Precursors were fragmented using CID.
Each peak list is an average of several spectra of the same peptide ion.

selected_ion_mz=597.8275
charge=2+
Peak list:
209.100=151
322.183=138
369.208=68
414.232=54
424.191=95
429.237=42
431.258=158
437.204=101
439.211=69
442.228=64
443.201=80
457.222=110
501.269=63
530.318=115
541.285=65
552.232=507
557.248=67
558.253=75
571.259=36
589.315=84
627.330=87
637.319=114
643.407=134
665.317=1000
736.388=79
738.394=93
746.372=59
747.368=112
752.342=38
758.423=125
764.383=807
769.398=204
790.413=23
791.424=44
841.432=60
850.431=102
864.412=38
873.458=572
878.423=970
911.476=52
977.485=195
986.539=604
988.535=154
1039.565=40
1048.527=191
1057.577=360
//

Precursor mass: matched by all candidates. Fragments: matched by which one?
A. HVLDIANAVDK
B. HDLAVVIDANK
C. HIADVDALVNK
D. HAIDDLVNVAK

Which one? D, HAIDDLVNVAK. Matches among the b and y ions: 2 for A, 4 for B, 6 for C and 16 for D.

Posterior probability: 0.99
Identified fragments: b6 at 665.317 | b8 at 878.423 | b7 at 764.383 | y9 at 986.539 | y8 at 873.458 | b5 at 552.232 | y10 at 1057.577 | b9 at 977.485 | b10 at 1048.527 | y4 at 431.258 | b2 at 209.100 | b3 at 322.183 | y6 at 643.407 | y7 at 758.423 | y5 at 530.318 | a6 at 637.319 | int(IDDL) at 457.222 | a8 at 850.431 | b4 at 437.204 | precursor-NH3++ at 589.315 | int(DDLV) at 443.201 | a7 at 736.388 | int(DLVN) at 442.228 | b7-H2O at 746.372 | y4-NH3 at 414.232 | y10-H2O at 1039.565